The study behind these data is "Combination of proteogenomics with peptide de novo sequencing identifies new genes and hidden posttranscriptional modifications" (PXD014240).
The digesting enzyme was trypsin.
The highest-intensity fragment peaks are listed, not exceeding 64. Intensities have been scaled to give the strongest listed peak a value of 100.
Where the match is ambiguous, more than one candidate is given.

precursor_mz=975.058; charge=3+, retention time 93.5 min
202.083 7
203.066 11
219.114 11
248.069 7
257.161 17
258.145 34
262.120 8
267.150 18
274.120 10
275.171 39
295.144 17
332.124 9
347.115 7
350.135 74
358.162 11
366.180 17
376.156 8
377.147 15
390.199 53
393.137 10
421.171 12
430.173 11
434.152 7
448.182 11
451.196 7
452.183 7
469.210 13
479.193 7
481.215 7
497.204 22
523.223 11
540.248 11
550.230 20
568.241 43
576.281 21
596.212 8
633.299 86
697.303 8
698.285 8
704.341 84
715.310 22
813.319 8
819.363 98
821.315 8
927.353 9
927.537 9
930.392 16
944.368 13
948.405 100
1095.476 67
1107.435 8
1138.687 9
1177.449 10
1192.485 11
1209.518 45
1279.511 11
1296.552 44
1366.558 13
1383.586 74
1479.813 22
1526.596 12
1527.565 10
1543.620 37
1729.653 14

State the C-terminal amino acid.
Residue: lysine (K).

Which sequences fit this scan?
- SDFFAFNDYSWC(+57.02)SSNFEDAGWDQK - high

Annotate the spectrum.
mz,ion
275.171,y2
390.199,y3
576.281,y4
633.299,y5
704.341,y6
819.363,y7
948.405,y8
1095.476,y9
1209.518,y10
1296.552,y11
1383.586,y12
1543.620,y13
203.066,b2
350.135,b3
497.204,b4
568.241,b5
715.310,b6
1107.435,b9
257.161,y2-H2O
258.145,y2-NH3
930.392,y8-H2O
1192.485,y10-NH3
1366.558,y12-NH3
1526.596,y13-NH3
332.124,b3-H2O
479.193,b4-H2O
550.230,b5-H2O
697.303,b6-H2O
927.353,b8-NH3
1177.449,b10-NH3
469.210,a4
540.248,a5
202.083,internal SN
219.114,internal FA
248.069,internal C(+57.02)S
262.120,internal FN
267.150,internal FF-CO
274.120,internal SW
295.144,internal FF
347.115,internal WC(+57.02)
366.180,internal FFA
377.147,internal FND
430.173,internal WDQ
434.152,internal SWC(+57.02)
448.182,internal AFND

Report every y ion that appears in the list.
y2, y3, y4, y5, y6, y7, y8, y9, y10, y11, y12 and y13.

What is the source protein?
1,3-beta-glucanosyltransferase (SMACR_03229, A0A8S8ZY83), residues 229 to 252.

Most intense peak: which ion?
m/z 948.405 represents y8, namely the last 8 residues (EDAGWDQK), charge 1+.

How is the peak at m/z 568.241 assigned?
m/z 568.241 is assigned as b5, that is, the first 5 residues (SDFFA), charge 1+.